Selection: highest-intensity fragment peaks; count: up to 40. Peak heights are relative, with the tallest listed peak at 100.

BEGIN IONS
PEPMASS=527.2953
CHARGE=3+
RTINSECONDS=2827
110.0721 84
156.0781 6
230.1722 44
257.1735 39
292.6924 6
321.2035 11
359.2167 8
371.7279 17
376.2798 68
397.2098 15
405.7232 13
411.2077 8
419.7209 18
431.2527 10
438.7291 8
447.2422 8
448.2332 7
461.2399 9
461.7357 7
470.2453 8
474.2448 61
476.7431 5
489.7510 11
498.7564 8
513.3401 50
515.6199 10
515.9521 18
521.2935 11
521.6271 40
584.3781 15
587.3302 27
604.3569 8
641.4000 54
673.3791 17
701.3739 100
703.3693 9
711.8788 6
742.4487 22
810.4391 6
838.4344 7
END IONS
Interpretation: (tmt)-EDLNHTGAHK(tmt)
Probability: 99%
Modified residues: a TMT 6/10/11-plex tag on the N-terminus and a TMT 6/10/11-plex tag on K10 | Intensity explained: 83% | Cleavages seen: 9 of 9 | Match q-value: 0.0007 | Protein: Tryptophan synthase beta chain (trpB, B8FVH6) | Protein positions: 85-94 | Taxon: Desulfitobacterium hafniense | Observed mass: 1578.864 Da | Stretches of unproven order: none
Identified fragments:
m/z 376.2798: y1+
m/z 513.3401: y2+
m/z 257.1735: y2++
m/z 584.3781: y3+
m/z 292.6924: y3++
m/z 641.4000: y4+
m/z 321.2035: y4++
m/z 742.4487: y5+
m/z 371.7279: y5++
m/z 359.2167: b1+
m/z 474.2448: b2+
m/z 587.3302: b3+
m/z 701.3739: b4+
m/z 838.4344: b5+
m/z 419.7209: b5++
m/z 470.2453: b6++
m/z 498.7564: b7++
m/z 431.2527: y6-H2O++
m/z 411.2077: b5-NH3++
m/z 461.2399: b6-H2O++
m/z 461.7357: b6-NH3++
m/z 489.7510: b7-H2O++
m/z 673.3791: a4+
m/z 810.4391: a5+
m/z 521.2935: prec-H2O+++
m/z 110.0721: immonium H
m/z 230.1722: cleaved tag

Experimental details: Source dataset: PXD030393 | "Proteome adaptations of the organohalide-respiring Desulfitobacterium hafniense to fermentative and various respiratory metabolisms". Sampled organism(s): Desulfitobacterium hafniense DCB-2. Sample conditions: strain: DCB-2; material: cells; extract: OFF-Gel peptide fraction; fraction: 08. Digest: trypsin. The instrument in this experiment was Orbitrap Fusion Lumos; ions were fragmented by HCD.